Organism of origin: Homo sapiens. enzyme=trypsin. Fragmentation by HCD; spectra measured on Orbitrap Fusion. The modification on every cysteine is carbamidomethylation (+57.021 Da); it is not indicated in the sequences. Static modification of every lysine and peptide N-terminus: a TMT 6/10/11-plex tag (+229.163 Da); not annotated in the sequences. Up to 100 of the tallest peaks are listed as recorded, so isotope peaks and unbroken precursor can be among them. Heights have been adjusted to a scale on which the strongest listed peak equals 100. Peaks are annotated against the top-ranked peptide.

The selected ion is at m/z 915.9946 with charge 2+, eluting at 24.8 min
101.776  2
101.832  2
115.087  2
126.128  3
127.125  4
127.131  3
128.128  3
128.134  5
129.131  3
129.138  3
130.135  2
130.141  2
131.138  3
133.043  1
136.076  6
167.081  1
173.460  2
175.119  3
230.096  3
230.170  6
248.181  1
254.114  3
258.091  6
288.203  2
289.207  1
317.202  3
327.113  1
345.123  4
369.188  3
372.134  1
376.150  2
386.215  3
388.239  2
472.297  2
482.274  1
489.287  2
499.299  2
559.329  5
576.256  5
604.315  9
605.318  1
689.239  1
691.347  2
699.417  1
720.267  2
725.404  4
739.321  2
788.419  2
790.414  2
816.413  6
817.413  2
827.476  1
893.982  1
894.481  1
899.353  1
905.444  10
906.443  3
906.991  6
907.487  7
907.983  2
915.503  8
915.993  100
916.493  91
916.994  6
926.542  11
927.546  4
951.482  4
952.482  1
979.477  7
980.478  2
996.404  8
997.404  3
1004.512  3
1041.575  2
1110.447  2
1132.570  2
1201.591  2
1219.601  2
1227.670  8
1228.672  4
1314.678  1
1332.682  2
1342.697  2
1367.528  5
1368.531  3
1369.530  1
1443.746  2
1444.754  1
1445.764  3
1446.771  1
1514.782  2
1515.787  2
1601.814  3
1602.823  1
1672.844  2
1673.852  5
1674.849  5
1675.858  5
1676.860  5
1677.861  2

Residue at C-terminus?
Arginine [R].

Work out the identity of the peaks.
reporter 126.128; reporter 127.125; reporter 127.131; reporter 128.128; reporter 128.134; reporter 129.131; reporter 129.138; reporter 130.135; reporter 130.141; reporter 131.138; y1 175.119; intact tag 230.170; b1 317.202; y3-NH3 369.188; y3 386.215; b2 388.239; y4-NH3 482.274; b3 489.287; y4 499.299; b4 604.315; b4+i 605.318; b5 691.347; y6 699.417; b6 790.414; y7 827.476; b7 905.444; b7+i 906.443; precursor-H2O^2 906.991; precursor-H2O^2+i 907.487; precursor-H2O^2+2i 907.983; precursor^2 915.993; precursor^2+i 916.493; precursor^2+2i 916.994; y8 926.542; y8+i 927.546; b8 1004.512; y9 1041.575; b9 1132.570; b10-H2O 1201.591; b10 1219.601; y11 1227.670; y11+i 1228.672; b11-H2O 1314.678; b11 1332.682; y12 1342.697; y13 1443.746; y13+i 1444.754; b12 1445.764; b12+i 1446.771; y14 1514.782; y14+i 1515.787

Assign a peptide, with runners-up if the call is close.
* SATDSVDVQSILPNR (confidence 99%)

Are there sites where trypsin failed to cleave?
No, none.